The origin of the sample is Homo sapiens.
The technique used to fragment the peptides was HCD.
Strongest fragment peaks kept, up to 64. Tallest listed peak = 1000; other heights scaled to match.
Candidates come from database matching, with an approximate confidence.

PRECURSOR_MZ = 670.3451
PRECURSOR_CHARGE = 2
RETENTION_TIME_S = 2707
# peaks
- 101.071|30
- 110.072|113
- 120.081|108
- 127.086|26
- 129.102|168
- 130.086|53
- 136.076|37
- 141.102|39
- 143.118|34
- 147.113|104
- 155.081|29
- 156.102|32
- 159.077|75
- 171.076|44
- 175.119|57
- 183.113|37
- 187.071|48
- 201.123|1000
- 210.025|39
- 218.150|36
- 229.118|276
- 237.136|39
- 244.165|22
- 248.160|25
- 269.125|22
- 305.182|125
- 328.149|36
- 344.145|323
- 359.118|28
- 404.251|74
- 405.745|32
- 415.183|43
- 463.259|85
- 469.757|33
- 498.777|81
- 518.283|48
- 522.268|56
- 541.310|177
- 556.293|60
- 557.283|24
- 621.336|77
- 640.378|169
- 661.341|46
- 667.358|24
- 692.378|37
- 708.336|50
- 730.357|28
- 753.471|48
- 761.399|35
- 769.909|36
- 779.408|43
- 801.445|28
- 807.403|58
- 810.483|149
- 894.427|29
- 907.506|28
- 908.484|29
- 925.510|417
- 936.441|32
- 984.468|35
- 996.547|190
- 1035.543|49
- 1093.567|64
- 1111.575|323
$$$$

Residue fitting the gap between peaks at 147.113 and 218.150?
The residue matching the gap of 71.037 is alanine (A), residue mass 71.037.

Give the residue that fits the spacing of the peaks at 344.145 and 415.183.
Delta = 71.038; match: alanine (A) (residue mass 71.037).

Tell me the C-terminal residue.
K = lysine.

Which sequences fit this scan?
1. DIDAN(deam)GIVHVSAK 0.99

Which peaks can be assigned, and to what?
* 201.123 = a2+
* 925.510 = y9+
* 344.145 = b3+
* 1111.575 = y11+
* 229.118 = b2+
* 996.547 = y10+
* 541.310 = y5+
* 640.378 = y6+
* 129.102 = y1-H2O+
* 810.483 = y8+
* 305.182 = y3+
* 110.072 = imm. H
* 147.113 = y1+
* 463.259 = y9++
* 498.777 = y10++
* 159.077 = internal-SA
* 404.251 = y4+
* 1093.567 = y11-H2O+
* 556.293 = y11++
* 130.086 = y1-NH3+
* 187.071 = internal-DA
* 661.341 = prec-H2O++
* 415.183 = b4+
* 237.136 = internal-VH
* 218.150 = y2+
* 936.441 = b9+
* 405.745 = y8++
* 908.484 = y9-NH3+
* 359.118 = internal-DAN(deam)G
* 907.506 = y9-H2O+

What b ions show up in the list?
b2, b3, b4 and b9.

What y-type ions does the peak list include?
y1, y2, y3, y4, y5, y6, y8, y9, y10 and y11.

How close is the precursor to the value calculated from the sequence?
The error is -1.7 ppm relative to the theoretical m/z of 670.3462.

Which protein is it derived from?
Stress-70 protein, mitochondrial (HSPA9, P38646), residues 523 to 535.